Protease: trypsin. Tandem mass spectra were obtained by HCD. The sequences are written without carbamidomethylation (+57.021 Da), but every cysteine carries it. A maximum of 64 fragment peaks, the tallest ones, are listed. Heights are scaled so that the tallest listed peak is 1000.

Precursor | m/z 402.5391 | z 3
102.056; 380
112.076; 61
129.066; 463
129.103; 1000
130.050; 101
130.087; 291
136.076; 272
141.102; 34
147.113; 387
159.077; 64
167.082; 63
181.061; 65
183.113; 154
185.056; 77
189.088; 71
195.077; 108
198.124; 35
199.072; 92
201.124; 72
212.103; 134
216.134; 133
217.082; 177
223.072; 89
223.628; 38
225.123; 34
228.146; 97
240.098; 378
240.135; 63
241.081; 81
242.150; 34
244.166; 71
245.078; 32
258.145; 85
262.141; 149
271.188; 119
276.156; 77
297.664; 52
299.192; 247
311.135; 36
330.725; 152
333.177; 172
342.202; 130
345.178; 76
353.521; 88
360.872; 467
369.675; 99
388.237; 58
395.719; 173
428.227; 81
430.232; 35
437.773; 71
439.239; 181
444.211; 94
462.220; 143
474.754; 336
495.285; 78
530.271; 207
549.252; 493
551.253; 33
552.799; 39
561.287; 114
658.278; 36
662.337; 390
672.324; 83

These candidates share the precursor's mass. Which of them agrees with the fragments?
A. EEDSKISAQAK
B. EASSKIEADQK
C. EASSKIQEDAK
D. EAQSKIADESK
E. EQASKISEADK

EQASKISEADK, labeled E. How many b and y ions match? 1 for A, 1 for B, 3 for C, 5 for D and 9 for E.

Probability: 0.99
Fragment ions: 102.056 (a1) | 129.103 (y1-H2O) | 130.087 (y1-NH3) | 147.113 (y1) | 159.077 (int(AS)) | 183.113 (int(IS-H2O)) | 189.088 (int(SE-CO)) | 198.124 (int(SK-H2O)) | 199.072 (int(SE-H2O)) | 201.124 (int(IS)) | 216.134 (int(SK)) | 217.082 (int(SE)) | 240.098 (b2-H2O) | 241.081 (b2-NH3) | 262.141 (y2) | 311.135 (b3-H2O) | 333.177 (y3) | 395.719 (y7++) | 430.232 (y8-H2O++) | 439.239 (y8++) | 444.211 (y4-H2O) | 462.220 (y4) | 474.754 (y9++) | 530.271 (y10-NH3++) | 549.252 (y5) | 662.337 (y6)